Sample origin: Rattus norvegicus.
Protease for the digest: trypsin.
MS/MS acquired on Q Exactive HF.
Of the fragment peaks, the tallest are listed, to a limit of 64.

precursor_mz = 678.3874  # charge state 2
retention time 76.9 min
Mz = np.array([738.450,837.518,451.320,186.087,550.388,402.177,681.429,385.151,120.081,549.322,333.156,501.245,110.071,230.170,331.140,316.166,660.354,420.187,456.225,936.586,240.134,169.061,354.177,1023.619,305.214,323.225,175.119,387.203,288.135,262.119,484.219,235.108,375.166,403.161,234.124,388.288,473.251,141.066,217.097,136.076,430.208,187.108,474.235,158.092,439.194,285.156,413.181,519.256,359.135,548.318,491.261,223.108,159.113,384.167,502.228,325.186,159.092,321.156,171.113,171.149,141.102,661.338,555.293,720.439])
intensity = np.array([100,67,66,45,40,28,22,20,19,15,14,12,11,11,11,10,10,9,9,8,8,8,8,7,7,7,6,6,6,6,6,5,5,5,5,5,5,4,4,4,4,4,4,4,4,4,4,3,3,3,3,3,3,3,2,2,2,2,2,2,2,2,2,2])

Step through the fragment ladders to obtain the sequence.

Precursor m/z = 678.3874, charge = 2+, neutral mass = 1354.760 Da.

y ladder, read from the C-terminal end, beginning with water plus a proton (19.018):
y1 451.320: +432.302 = K(+304.21)
y2 550.388: +99.068 = V
y3 681.429: +131.041 = M
y4 738.450: +57.021 = G
y5 837.518: +99.068 = V
y6 936.586: +99.068 = V
y7 1023.619: +87.033 = S
What is left from the last y ion to MH+: 332.15 = an unresolved gap

With a proton (1.007) as the starting point, the b ladder from the N-terminus reads:
b2 186.087: +185.080 = maybe A + N, or G + Q; order not shown
b3 333.156: +147.069 = F
b4 420.187: +87.031 = S
b5 519.256: +99.069 = V

Sequence with mass gaps: [185.080 Da]FSVVGMVK[TMTpro].

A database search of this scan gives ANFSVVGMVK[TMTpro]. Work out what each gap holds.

AN accounts for the 185.080 gap (calc. 185.080).
The whole peptide comes to 1354.760 Da, against 1354.760 measured.

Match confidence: 0.99
Peak assignments:
* 120.081 = imm. F
* 158.092 = a2
* 159.113 = internal-SV-CO
* 169.061 = b2-NH3
* 186.087 = b2
* 187.108 = internal-SV
* 217.097 = internal-FS-H2O
* 234.124 = internal-NF-CO
* 235.108 = internal-FS
* 262.119 = internal-NF
* 288.135 = internal-VGM
* 305.214 = cleaved tag
* 333.156 = b3
* 387.203 = internal-VVGM
* 402.177 = b4-H2O
* 403.161 = b4-NH3
* 420.187 = b4
* 451.320 = y1
* 491.261 = a5
* 501.245 = b5-H2O
* 502.228 = b5-NH3
* 519.256 = b5
* 550.388 = y2
* 681.429 = y3
* 720.439 = y4-H2O
* 738.450 = y4
* 837.518 = y5
* 936.586 = y6
* 1023.619 = y7